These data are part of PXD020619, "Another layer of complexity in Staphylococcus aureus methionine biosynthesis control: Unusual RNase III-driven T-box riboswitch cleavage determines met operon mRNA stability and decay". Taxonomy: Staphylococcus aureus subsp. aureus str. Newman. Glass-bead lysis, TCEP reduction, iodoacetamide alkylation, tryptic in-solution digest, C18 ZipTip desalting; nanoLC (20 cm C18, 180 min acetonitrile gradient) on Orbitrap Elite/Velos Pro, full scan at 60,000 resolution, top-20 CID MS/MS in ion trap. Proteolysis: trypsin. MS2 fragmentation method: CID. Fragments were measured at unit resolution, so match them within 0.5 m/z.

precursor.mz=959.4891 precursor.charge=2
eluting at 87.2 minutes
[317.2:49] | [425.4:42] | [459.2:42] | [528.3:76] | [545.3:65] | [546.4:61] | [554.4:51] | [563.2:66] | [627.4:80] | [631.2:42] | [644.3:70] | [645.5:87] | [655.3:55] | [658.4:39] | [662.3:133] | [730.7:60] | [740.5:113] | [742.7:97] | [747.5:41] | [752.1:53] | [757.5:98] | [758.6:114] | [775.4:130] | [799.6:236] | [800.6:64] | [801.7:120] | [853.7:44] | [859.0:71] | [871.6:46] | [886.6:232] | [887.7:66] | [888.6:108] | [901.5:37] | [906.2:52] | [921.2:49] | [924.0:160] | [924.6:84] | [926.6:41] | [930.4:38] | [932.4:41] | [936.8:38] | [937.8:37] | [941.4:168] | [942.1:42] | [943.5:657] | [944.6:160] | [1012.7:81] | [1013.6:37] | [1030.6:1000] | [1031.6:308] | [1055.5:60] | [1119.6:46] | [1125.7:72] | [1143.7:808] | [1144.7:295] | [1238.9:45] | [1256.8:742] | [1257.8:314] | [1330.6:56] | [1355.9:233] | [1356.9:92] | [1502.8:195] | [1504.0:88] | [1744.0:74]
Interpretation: SNDVFVIISGSGSTEHLR (prob. 0.99)
Mass error: +2.3 ppm; Share of listed intensity explained: 83%; Bonds covered: 15 of 17; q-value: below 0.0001; Source protein: Uncharacterized protein (NWMN_0534, A0A0H3KB62); Position in protein: 78-95; Species: Staphylococcus aureus; Precursor neutral mass: 1916.964 Da
Fragment ions: b_3 = 317.2, y_3 = 425.4, b_5-H2O = 545.3, y_4 = 554.4, b_5 = 563.2, b_6-H2O = 644.3, b_6-NH3 = 645.5, y_5 = 655.3, b_6 = 662.3, y_6 = 742.7, a_7 = 747.5, y_14++ = 752.1, b_7-H2O = 757.5, b_7-NH3 = 758.6, b_7 = 775.4, y_7 = 799.6, y_7 isotope = 800.6, y_15++ = 801.7, y_16++ = 859.0, b_8-NH3 = 871.6, y_8 = 886.6, y_8 isotope = 887.7, b_8 = 888.6, y_9-NH3 = 926.6, y_9 = 943.5, y_9 isotope = 944.6, y_10-H2O = 1012.7, y_10 = 1030.6, y_10 isotope = 1031.6, b_11 = 1119.6, y_11-H2O = 1125.7, y_11 = 1143.7, y_11 isotope = 1144.7, y_12-H2O = 1238.9, y_12 = 1256.8, y_12 isotope = 1257.8, y_13 = 1355.9, y_13 isotope = 1356.9, y_14 = 1502.8, y_14 isotope = 1504.0, b_17 = 1744.0